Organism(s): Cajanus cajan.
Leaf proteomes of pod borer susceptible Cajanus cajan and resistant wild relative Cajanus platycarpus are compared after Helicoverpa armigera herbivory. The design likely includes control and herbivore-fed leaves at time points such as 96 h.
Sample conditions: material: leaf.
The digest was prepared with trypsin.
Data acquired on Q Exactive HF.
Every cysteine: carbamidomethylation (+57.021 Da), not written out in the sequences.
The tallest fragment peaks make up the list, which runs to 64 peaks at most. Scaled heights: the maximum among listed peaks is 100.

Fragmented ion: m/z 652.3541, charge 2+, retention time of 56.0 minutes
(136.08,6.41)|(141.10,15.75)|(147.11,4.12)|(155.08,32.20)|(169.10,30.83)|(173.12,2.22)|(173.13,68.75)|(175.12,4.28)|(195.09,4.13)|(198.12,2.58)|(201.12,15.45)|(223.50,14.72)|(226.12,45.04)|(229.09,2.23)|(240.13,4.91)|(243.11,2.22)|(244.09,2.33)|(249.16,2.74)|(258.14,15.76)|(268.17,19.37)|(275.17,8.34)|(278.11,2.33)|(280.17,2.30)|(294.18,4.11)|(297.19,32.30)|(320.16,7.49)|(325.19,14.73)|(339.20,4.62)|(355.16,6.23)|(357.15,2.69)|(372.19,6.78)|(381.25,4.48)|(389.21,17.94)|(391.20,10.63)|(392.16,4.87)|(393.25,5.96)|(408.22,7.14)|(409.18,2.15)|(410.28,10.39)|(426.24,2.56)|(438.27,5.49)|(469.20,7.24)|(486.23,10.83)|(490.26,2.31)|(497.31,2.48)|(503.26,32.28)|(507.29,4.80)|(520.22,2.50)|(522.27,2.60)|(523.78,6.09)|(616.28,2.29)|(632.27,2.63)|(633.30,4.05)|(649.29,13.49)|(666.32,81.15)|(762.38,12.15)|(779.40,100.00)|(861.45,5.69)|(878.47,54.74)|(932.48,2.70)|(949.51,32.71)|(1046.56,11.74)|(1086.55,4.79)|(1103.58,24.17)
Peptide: SLGPAVIYNNQK
Match probability: 99%
Could also be: nothing close
Chemical formula: C58H94N16O18
Monoisotopic mass: 1302.6932 Da
Bonds covered: 10 of 11
Protein: Aquaporin PIP2-2 (KK1_010114, A0A151TV53)
Position in protein: 230-241
Precursor neutral mass: 1302.694 Da
Fragment assignments: immonium Y = 136.08 | internal PA-CO = 141.10 | y(1) = 147.11 | internal GP = 155.08 | internal PA = 169.10 | a(2) = 173.13 | b(2) = 201.12 | internal GPA = 226.12 | internal NN = 229.09 | b(3)-H2O = 240.13 | internal NQ = 243.11 | b(3) = 258.14 | internal LGP = 268.17 | y(2) = 275.17 | internal YN = 278.11 | internal GPAV = 325.19 | internal LGPA = 339.20 | internal NNQ = 357.15 | y(3)-NH3 = 372.19 | internal PAVI = 381.25 | y(3) = 389.21 | internal IYN = 391.20 | internal YNN = 392.16 | b(5)-H2O = 408.22 | b(5) = 426.24 | y(4)-NH3 = 486.23 | internal VIYN = 490.26 | y(4) = 503.26 | b(6)-H2O = 507.29 | internal YNNQ = 520.22 | y(9) 2+ = 523.78 | y(5)-NH3 = 649.29 | y(5) = 666.32 | y(6)-NH3 = 762.38 | y(6) = 779.40 | y(7)-NH3 = 861.45 | y(7) = 878.47 | y(8)-NH3 = 932.48 | y(8) = 949.51 | y(9) = 1046.56 | y(10)-NH3 = 1086.55 | y(10) = 1103.58